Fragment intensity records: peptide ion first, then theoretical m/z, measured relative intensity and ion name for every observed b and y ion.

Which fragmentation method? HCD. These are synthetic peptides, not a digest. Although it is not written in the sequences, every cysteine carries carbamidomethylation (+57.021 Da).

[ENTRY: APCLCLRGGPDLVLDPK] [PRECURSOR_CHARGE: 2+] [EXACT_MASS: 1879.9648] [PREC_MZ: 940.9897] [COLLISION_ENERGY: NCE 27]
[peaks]
147.11 ... 4 [y1]
169.10 ... 1 [b2]
244.17 ... 100 [y2]
329.13 ... 2 [b3]
359.19 ... 5 [y3]
472.28 ... 3 [y4]
571.34 ... 1 [y5]
599.28 ... 3 [b11^2]
602.24 ... 1 [b5]
655.82 ... 4 [b12^2]
684.43 ... 5 [y6]
705.36 ... 4 [b13^2]
715.33 ... 1 [b6]
761.90 ... 1 [b14^2]
819.41 ... 17 [b15^2]
856.94 ... 1 [y15^2]
871.43 ... 1 [b7]
896.51 ... 1 [y8]
905.47 ... 1 [y16^2]
928.45 ... 1 [b8]
953.53 ... 1 [y9]
985.47 ... 1 [b9]
1010.55 ... 1 [y10]
1166.65 ... 1 [y11]
1197.55 ... 8 [b11]
1310.63 ... 2 [b12]
1409.70 ... 4 [b13]
1439.77 ... 1 [y13]
1522.79 ... 5 [b14]
1637.81 ... 57 [b15]
1712.88 ... 1 [y15]

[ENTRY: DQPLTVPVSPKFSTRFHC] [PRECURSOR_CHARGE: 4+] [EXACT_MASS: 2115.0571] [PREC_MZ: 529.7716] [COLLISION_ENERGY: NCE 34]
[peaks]
179.05 ... 30 [y1]
244.09 ... 76 [b2]
316.11 ... 5 [y2]
341.15 ... 3 [b3]
393.86 ... 6 [y9^3]
422.87 ... 4 [y10^3]
463.18 ... 2 [y3]
477.72 ... 4 [y7^2]
488.25 ... 40 [y12^3]
521.27 ... 6 [y13^3]
541.76 ... 4 [y8^2]
554.95 ... 1 [y14^3]
555.28 ... 2 [b5]
590.29 ... 21 [y9^2]
592.65 ... 1 [y15^3]
625.00 ... 8 [y16^3]
633.81 ... 27 [y10^2]
683.34 ... 5 [y11^2]
720.32 ... 1 [y5]
731.87 ... 100 [y12^2]
781.40 ... 10 [y13^2]
807.36 ... 5 [y6]
831.92 ... 26 [y14^2]
888.47 ... 9 [y15^2]
954.43 ... 6 [y7]
1082.52 ... 1 [y8]
1179.57 ... 4 [y9]

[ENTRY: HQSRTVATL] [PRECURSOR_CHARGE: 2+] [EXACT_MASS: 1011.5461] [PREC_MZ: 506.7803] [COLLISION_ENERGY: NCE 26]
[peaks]
132.10 ... 24 [y1]
233.15 ... 30 [y2]
266.12 ... 32 [b2]
355.19 ... 37 [b6^2]
390.71 ... 35 [b7^2]
441.23 ... 100 [b8^2]
747.44 ... 74 [y7]
780.41 ... 25 [b7]
875.49 ... 95 [y8]

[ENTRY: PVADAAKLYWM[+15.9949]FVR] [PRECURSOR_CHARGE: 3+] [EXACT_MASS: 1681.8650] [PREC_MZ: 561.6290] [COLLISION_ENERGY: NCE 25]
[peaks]
175.12 ... 4 [y1]
197.13 ... 24 [b2]
268.17 ... 6 [b3]
383.19 ... 4 [b4]
421.26 ... 2 [y3]
525.27 ... 6 [b6]
558.30 ... 2 [b10^2]
568.29 ... 3 [y4]
615.33 ... 5 [y9^2]
650.85 ... 10 [y10^2]
708.36 ... 13 [y11^2]
743.88 ... 100 [y12^2]
754.37 ... 8 [y5]
793.41 ... 26 [y13^2]
917.43 ... 11 [y6]
1030.52 ... 3 [y7]

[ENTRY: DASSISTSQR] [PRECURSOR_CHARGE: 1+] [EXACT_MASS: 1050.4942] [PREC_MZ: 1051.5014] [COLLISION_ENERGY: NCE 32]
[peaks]
175.12 ... 30 [y1]
474.22 ... 14 [b5]
561.25 ... 14 [b6]
578.29 ... 5 [y5]
936.47 ... 100 [y9]

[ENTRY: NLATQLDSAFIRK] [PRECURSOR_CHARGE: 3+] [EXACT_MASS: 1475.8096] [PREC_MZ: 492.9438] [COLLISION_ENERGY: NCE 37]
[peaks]
147.11 ... 5 [y1]
228.13 ... 38 [b2]
282.19 ... 9 [y4^2]
299.17 ... 15 [b3]
303.21 ... 19 [y2]
317.71 ... 4 [y5^2]
361.22 ... 14 [y6^2]
400.22 ... 3 [b4]
416.30 ... 26 [y3]
418.73 ... 9 [y7^2]
475.28 ... 8 [y8^2]
528.28 ... 1 [b5]
539.31 ... 5 [y9^2]
563.37 ... 54 [y4]
589.83 ... 7 [y10^2]
625.35 ... 5 [y11^2]
634.40 ... 33 [y5]
721.44 ... 92 [y6]
836.46 ... 100 [y7]
914.46 ... 2 [b9]
949.55 ... 75 [y8]
1077.61 ... 15 [y9]
1178.65 ... 2 [y10]

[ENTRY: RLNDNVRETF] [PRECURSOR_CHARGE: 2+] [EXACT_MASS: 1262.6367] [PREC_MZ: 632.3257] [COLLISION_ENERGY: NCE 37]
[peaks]
166.09 ... 27 [y1]
267.13 ... 19 [y2]
270.19 ... 5 [b2]
307.16 ... 2 [b5^2]
384.24 ... 9 [b3]
434.74 ... 28 [b7^2]
499.26 ... 100 [b4]
549.79 ... 10 [b9^2]
552.28 ... 5 [y4]
613.31 ... 40 [b5]
651.35 ... 6 [y5]
712.37 ... 29 [b6]
765.39 ... 62 [y6]
880.42 ... 9 [y7]
994.46 ... 26 [y8]
1107.54 ... 20 [y9]

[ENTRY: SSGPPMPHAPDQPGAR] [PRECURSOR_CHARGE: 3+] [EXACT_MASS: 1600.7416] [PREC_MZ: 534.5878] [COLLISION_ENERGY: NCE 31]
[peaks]
175.07 ... 17 [b2]
175.12 ... 5 [y1]
370.69 ... 16 [y7^2]
400.23 ... 21 [y4]
406.21 ... 4 [y8^2]
474.74 ... 14 [y9^2]
523.26 ... 92 [y10^2]
528.29 ... 28 [y5]
588.78 ... 11 [y11^2]
637.31 ... 100 [y12^2]
643.32 ... 4 [y6]
685.84 ... 71 [y13^2]
714.35 ... 71 [y14^2]
740.37 ... 54 [y7]
757.86 ... 13 [y15^2]
811.41 ... 26 [y8]
948.46 ... 3 [y9]
1045.52 ... 23 [y10]
1273.61 ... 3 [y12]

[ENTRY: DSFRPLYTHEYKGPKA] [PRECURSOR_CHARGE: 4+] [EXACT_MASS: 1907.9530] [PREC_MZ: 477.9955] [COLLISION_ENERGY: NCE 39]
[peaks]
203.07 ... 31 [b2]
218.15 ... 51 [y2]
253.62 ... 8 [b4^2]
302.15 ... 5 [b5^2]
315.20 ... 44 [y3]
332.19 ... 7 [y6^2]
372.22 ... 100 [y4]
465.25 ... 82 [y8^2]
500.32 ... 44 [y5]
506.24 ... 41 [b4]
515.77 ... 28 [y9^2]
520.62 ... 6 [y13^3]
559.27 ... 8 [b9^2]
569.64 ... 39 [y14^3]
597.30 ... 23 [y10^2]
598.65 ... 9 [y15^3]
653.84 ... 8 [y11^2]
663.38 ... 52 [y6]
702.37 ... 11 [y12^2]
716.37 ... 24 [b6]
792.43 ... 63 [y7]
879.44 ... 6 [b7]
929.48 ... 25 [y8]
1030.53 ... 10 [y9]

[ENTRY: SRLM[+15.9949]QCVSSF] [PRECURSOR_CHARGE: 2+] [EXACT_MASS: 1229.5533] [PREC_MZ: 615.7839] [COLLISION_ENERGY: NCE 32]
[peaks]
166.09 ... 100 [y1]
244.14 ... 8 [b2]
253.12 ... 75 [y2]
316.66 ... 23 [b5^2]
340.15 ... 11 [y3]
357.22 ... 5 [b3]
396.68 ... 28 [b6^2]
446.21 ... 4 [b7^2]
489.73 ... 11 [b8^2]
504.26 ... 25 [b4]
533.24 ... 1 [b9^2]
632.32 ... 42 [b5]
792.35 ... 48 [b6]
891.42 ... 47 [b7]
978.45 ... 37 [b8]
1065.48 ... 12 [b9]

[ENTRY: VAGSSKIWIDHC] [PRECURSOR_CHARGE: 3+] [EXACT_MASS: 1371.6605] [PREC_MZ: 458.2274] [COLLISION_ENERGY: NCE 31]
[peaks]
171.11 ... 80 [b2]
179.05 ... 80 [y1]
316.11 ... 100 [y2]
431.13 ... 82 [y3]
544.22 ... 44 [y4]
601.78 ... 83 [y10^2]
637.30 ... 94 [y11^2]
730.30 ... 98 [y5]
843.38 ... 81 [y6]

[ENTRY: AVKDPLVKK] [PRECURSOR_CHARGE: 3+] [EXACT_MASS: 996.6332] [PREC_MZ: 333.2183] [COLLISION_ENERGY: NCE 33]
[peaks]
147.11 ... 100 [y1]
171.11 ... 13 [b2]
275.21 ... 88 [y2]
292.71 ... 16 [y5^2]
299.21 ... 9 [b3]
374.28 ... 41 [y3]
414.23 ... 72 [b4]
426.27 ... 10 [b8^2]
487.36 ... 37 [y4]
511.29 ... 21 [b5]
584.41 ... 55 [y5]
699.44 ... 13 [y6]